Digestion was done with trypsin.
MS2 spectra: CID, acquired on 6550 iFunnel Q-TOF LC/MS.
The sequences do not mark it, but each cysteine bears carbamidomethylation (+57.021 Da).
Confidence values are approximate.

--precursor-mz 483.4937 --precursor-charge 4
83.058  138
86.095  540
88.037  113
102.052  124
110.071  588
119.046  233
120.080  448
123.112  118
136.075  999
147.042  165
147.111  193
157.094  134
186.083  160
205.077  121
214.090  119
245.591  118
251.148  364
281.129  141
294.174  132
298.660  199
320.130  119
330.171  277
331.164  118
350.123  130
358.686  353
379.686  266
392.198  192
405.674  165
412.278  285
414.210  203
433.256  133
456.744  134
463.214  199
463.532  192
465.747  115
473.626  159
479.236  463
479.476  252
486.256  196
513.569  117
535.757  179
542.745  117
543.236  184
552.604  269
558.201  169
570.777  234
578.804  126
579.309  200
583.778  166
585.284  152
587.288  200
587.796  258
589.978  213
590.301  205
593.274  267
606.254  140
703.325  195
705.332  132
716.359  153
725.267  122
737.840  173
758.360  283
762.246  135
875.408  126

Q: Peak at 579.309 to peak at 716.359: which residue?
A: Subtraction gives 137.050, which matches the residue mass of histidine (H) (137.059).

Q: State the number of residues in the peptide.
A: Residues: 16.

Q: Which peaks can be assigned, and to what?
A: 136.075 (immonium Y) | 110.071 (immonium H) | 86.095 (immonium L/I) | 479.236 (prec-NH3++++) | 120.080 (immonium F) | 251.148 (internal LH) | 358.686 (y6++) | 758.360 (b6) | 379.686 (b6++) | 589.978 (y15+++) | 414.210 (b3) | 587.288 (y10++) | 579.309 (y5) | 147.111 (y1) | 543.236 (b9-NH3++) | 716.359 (y6) | 157.094 (internal GV) | 456.744 (y8-H2O++) | 294.174 (y2) | 705.332 (b12++) | 542.745 (b9-H2O++) | 465.747 (y8++)

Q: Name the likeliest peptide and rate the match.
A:
  YLHICANETIHGVEFK (0.99)

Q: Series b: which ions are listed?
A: b3, b6 and b12.

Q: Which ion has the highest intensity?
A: The signal at m/z 136.075 corresponds to immonium Y, namely the immonium ion of tyrosine.

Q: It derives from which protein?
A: Phosphoserine aminotransferase (L484_026578, W9SMR2, Morus notabilis), residues 205 to 220.